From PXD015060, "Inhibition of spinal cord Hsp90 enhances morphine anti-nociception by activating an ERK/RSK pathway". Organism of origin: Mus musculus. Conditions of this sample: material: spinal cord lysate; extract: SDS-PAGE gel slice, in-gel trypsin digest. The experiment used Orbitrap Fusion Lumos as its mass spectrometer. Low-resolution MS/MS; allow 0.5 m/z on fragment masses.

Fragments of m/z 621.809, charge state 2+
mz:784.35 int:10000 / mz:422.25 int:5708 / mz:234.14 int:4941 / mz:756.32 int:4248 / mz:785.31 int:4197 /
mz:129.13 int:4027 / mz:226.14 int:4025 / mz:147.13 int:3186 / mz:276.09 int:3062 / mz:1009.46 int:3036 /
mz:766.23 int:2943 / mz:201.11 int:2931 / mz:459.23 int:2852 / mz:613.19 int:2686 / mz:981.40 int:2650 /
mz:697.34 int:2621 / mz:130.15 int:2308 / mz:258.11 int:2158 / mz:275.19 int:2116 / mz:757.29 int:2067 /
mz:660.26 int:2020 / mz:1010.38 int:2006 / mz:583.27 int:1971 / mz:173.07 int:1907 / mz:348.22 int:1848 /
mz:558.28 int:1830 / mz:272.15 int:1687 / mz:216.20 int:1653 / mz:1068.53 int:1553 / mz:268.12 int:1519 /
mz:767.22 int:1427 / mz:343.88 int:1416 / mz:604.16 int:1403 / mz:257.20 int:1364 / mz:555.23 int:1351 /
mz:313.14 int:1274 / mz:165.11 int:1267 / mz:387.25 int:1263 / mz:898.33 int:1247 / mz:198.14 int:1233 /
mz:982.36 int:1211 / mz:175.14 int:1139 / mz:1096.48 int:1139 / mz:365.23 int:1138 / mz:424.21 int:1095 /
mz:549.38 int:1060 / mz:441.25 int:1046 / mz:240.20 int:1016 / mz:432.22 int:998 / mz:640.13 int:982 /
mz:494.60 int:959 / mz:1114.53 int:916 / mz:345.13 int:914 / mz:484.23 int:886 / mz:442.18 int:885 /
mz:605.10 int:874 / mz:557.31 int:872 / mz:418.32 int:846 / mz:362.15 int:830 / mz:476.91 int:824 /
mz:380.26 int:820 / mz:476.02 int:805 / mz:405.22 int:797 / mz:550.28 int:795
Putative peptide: (-nh3)-QRESVGGSPQSK, almost certain
PTMs: ammonia loss on the N-terminus
Molecular formula: C50H83N17O20
Theoretical neutral mass: 1241.6000 Da
Share of listed intensity explained: 42%
Cleavages seen: 8 of 11
From protein: Dematin (Dmtn, Q9WV69)
Observed mass: 1241.603 Da
Identified fragments: y1 at 147.13; y2 at 234.14; y3 at 362.15; y4 at 459.23; y7 at 660.26; b2 at 268.12; b4 at 484.23; b5 at 583.27; b7 at 697.34; b8 at 784.35; b10 at 1009.46; b11 at 1096.48; y1-H2O at 129.13; y3-NH3 at 345.13; y11-NH3 at 1114.53; a2 at 240.20; a5 at 555.23; a11 at 1068.53; y8++ or b3-NH3 at 380.26; y4-H2O or b9++ at 441.25; b8 isotope at 785.31; b10 isotope at 1010.38